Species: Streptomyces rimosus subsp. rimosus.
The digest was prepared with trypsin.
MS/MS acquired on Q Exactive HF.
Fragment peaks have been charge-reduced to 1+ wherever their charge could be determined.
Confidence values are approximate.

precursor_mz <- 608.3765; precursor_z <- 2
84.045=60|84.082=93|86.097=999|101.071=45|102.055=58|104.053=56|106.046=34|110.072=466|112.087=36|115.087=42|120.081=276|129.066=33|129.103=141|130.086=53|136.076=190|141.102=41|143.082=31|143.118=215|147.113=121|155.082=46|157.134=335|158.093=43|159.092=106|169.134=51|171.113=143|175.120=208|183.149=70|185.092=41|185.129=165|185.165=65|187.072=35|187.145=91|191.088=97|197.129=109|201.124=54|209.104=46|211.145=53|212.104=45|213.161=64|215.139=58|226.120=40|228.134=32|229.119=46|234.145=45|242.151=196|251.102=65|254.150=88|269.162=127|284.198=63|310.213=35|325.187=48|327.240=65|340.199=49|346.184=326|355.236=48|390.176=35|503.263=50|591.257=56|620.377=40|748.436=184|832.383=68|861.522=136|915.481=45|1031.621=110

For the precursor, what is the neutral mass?
1214.738 Da, found by subtracting 1.00728 from the m/z and multiplying the difference by 2.

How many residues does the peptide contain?
12 residues long.

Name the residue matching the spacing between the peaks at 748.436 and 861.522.
Gap of 113.086 observed, consistent with residue mass 113.084 for leucine or isoleucine (L/I).

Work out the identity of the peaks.
147.113: y1 +K; 620.377: y5; 748.436: y7 +GA; 861.522: y8 +L; 1031.621: y10 +GL; 185.129: b2 +AI; 242.151: b3 +G; 355.236: b4 +L; 129.103: y1-H2O; 130.086: y1-NH3; 157.134: a2; 327.240: a4; 284.198: IGL internal; 390.176: GANF internal; 84.082: imm. K-NH3; 86.097: imm. L/I; 120.081: imm. F

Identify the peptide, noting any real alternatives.
AIGLLGANFVLK
Probability correct: 99%

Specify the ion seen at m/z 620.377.
The signal at m/z 620.377 corresponds to y5, namely the last 5 residues (NFVLK), charge 1+.

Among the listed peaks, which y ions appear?
y1, y5, y7, y8 and y10.

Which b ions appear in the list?
b2, b3 and b4.

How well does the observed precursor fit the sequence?
Against the calculated m/z of 608.3766, the error is -0.2 ppm.